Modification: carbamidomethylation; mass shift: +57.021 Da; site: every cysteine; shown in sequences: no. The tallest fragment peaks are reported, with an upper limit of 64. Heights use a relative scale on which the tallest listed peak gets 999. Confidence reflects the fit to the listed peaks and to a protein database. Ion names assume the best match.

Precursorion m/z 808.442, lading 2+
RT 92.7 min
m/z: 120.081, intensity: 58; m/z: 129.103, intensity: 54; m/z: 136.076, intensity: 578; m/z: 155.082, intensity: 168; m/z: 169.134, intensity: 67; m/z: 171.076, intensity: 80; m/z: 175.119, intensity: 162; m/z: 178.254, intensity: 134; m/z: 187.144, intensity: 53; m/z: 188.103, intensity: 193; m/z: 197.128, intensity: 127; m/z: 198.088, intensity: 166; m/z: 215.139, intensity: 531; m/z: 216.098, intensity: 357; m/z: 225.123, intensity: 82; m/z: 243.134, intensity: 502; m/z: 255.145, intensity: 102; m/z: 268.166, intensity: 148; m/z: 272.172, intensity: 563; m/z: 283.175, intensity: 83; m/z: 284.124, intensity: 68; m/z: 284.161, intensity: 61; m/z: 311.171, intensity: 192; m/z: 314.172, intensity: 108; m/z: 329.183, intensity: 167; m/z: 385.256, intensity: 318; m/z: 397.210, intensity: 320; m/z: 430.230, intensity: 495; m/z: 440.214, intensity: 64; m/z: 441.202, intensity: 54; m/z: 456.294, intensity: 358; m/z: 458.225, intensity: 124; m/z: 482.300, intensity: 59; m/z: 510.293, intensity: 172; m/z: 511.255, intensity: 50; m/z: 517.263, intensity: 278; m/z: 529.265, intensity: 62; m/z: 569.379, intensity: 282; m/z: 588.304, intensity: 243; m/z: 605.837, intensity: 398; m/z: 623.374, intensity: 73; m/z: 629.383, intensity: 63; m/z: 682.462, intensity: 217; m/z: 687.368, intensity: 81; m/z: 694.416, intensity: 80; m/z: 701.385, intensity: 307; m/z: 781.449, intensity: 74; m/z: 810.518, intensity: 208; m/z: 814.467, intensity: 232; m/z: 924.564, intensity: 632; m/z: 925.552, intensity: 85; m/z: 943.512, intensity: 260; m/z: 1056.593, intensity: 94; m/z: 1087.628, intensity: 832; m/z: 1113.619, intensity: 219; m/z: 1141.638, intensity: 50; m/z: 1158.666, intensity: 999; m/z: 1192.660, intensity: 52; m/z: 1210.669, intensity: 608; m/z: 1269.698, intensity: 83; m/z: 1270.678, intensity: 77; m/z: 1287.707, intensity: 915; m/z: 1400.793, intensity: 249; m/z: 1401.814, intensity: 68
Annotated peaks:
1158.666,y10
1287.707,y11
1087.628,y9
924.564,y8
136.076,imm. Y
272.172,y2
215.139,int(TL)
243.134,int(LE)
430.230,a4
456.294,y4
216.098,b2
385.256,y3
569.379,y5
1400.793,y12
682.462,y6
810.518,y7
188.103,a2
311.171,b3-H2O
329.183,b3
198.088,b2-H2O
175.119,y1
197.128,int(TL-H2O)
458.225,b4
314.172,int(LEA)
255.145,y2-NH3
1269.698,y11-H2O
225.123,int(LE-H2O)
1270.678,y11-NH3
440.214,b4-H2O
529.265,b5
441.202,b4-NH3
187.144,int(TL-CO)
511.255,b5-H2O
1141.638,y10-NH3
Match: NTLEAYNQLLALPR
Estimated confidence: almost certain, 99%
Formula: C72H118N20O22
Theoretical neutral mass: 1614.8730 Da
Share of listed intensity explained: 68%
Bond coverage: 12 of 13

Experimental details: Sampled organism(s): Moorella thermoacetica ATCC 39073. Conditions of this sample: strain: ATCC 39073. The protease used was trypsin. The measurements used Orbitrap Fusion Lumos as the mass spectrometer and HCD for fragmentation.